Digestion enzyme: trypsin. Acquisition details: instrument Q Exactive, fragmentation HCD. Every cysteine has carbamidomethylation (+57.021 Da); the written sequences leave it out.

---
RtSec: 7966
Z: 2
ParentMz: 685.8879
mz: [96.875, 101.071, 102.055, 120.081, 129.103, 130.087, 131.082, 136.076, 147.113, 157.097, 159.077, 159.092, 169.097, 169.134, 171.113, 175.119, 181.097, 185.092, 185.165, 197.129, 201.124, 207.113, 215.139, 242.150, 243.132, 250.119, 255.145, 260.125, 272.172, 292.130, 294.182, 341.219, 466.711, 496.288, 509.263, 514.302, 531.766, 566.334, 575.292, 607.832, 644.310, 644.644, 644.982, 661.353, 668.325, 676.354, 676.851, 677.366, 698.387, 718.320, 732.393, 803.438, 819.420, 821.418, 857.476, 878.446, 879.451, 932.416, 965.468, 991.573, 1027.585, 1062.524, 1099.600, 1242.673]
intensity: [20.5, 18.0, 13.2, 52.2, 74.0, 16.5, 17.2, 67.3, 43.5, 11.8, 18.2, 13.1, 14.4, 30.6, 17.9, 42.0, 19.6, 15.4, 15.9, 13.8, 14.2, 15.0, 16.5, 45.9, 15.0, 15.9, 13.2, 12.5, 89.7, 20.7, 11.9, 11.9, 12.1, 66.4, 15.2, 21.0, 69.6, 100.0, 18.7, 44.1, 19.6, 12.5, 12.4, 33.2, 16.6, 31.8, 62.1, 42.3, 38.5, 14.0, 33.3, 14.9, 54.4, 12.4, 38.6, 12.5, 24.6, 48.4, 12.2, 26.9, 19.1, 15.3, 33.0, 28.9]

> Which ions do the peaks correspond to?
- 175.12: y1 +R
- 272.17: y2 +P
- 1027.59: y9
- 1242.67: y12 +GSA
- 514.30: b6
- 857.48: b9 +TEL
- 1099.60: b11 +LE
- 169.10: b2-NH3
- 255.15: b3-H2O
- 496.29: b6-H2O
- 677.37: parent-NH3^2+
- 242.15: internal-AGI
- 102.06: imm. E

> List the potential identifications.
KGSAGITELLEPR 99%

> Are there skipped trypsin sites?
Count: 1. Location: after K1.

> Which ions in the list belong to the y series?
y1, y2, y9 and y12.